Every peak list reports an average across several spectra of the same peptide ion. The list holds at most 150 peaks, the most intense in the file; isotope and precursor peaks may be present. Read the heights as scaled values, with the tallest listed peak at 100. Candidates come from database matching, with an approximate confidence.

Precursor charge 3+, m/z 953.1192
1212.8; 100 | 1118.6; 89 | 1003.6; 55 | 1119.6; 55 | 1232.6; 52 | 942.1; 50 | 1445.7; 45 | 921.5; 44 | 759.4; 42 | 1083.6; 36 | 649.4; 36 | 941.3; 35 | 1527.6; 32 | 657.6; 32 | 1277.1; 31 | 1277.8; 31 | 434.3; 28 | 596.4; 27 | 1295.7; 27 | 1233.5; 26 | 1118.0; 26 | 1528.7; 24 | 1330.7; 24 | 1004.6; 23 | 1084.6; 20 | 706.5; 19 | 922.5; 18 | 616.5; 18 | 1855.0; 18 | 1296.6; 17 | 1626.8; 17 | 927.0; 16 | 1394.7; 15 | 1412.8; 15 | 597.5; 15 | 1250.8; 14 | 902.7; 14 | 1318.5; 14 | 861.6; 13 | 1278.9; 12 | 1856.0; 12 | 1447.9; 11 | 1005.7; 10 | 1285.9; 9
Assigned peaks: 596.4 = y5, 759.4 = y6, 1003.6 = y8, 1118.6 = y9, 616.5 = y10 2+, 1330.7 = y11, 1445.7 = y12, 1212.8 = y21 2+, 434.3 = b1, 649.4 = b3, 706.5 = b4, 1083.6 = b7, 1412.8 = b10, 1626.8 = b12, 1855.0 = b14, 1285.9 = b20 2+, 1295.7 = b9-H2O, 1394.7 = b10-H2O, 861.6 = b13-H2O 2+, 1004.6 = y8 isotope, 1084.6 = b7 isotope, 1119.6 = y9 isotope, 1856.0 = b14 isotope
Peptide candidates:
1. (+304.21)-ESQGVDYETVDVLDDEYNHGLR	very strong
Molecular formula: C115[13C]7H185N32[15N]O46 | Monoisotopic mass: 2856.3357 Da | Share of listed intensity explained: 59% | Bond coverage: 12 of 21 | Species: Arabidopsis thaliana

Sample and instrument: Source species: Arabidopsis thaliana. The spectra were recorded with CID fragmentation. Fragments were measured at unit resolution, so match them within 0.5 m/z.